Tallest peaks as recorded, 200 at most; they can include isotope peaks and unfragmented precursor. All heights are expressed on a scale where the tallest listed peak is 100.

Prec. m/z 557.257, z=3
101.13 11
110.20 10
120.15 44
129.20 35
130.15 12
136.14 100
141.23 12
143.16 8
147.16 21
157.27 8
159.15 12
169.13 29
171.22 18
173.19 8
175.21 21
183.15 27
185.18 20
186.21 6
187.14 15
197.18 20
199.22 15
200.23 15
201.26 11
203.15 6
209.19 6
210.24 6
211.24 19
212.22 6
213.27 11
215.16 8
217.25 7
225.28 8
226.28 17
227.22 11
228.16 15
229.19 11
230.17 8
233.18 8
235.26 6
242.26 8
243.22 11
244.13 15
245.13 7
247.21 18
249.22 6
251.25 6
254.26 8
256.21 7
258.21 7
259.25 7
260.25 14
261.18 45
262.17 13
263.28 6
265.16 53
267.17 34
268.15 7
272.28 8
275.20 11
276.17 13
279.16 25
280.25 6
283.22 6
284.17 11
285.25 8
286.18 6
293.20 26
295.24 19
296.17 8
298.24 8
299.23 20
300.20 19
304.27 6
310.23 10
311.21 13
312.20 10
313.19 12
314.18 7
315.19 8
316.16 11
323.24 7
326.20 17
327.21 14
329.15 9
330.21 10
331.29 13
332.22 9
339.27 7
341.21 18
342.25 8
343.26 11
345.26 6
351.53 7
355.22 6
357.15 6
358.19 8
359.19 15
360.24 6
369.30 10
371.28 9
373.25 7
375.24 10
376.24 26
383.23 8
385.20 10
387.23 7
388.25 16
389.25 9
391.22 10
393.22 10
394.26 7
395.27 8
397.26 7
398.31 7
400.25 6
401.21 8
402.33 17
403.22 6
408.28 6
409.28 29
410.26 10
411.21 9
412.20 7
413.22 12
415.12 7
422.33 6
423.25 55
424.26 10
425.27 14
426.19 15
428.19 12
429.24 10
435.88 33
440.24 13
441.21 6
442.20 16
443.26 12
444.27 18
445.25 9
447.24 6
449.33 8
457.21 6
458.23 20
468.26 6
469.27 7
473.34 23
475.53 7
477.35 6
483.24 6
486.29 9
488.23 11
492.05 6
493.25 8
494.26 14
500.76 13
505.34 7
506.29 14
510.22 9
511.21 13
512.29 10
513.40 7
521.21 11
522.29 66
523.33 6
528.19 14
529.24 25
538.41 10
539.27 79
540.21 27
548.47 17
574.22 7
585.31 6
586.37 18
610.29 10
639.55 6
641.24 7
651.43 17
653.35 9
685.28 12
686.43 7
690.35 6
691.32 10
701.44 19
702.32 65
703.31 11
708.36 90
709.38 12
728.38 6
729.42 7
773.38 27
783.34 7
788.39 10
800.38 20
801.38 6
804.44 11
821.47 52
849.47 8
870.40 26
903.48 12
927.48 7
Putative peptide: FFQVYDPAYYDNK, probability 0.99
Molecular formula: C81H104N16O23
Calculated mass: 1668.7460 Da
Matched intensity: 28%
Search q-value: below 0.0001
Stretches of unproven order: none
Annotation:
| m/z | ion |
|---|---|
| 147.16 | y(1) |
| 261.18 | y(2) |
| 376.24 | y(3) |
| 539.27 | y(4) |
| 702.32 | y(5) |
| 773.38 | y(6) |
| 387.23 | y(6)^2+ |
| 870.40 | y(7) |
| 435.88 | y(7)^2+ |
| 493.25 | y(8)^2+ |
| 295.24 | b(2) |
| 423.25 | b(3) |
| 522.29 | b(4) |
| 800.38 | b(6) |
| 129.20 | y(1)-H2O |
| 243.22 | y(2)-H2O |
| 267.17 | a(2) |
| 395.27 | a(3) |
| 685.28 | b(5) or y(5)-NH3 |
| 120.15 | imm(F) |
| 136.14 | imm(Y) |
| 424.26 | b(3) 13C |
| 523.33 | b(4) 13C |
| 540.21 | y(4) 13C |
| 703.31 | y(5) 13C |
| 801.38 | b(6) 13C |

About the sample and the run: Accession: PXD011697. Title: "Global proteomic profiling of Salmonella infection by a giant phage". Origin (species): Salmonella phage SPN3US. The digestion used trypsin. Analysis was carried out on Orbitrap Fusion Lumos. Fragment m/z values are accurate only to about 0.5.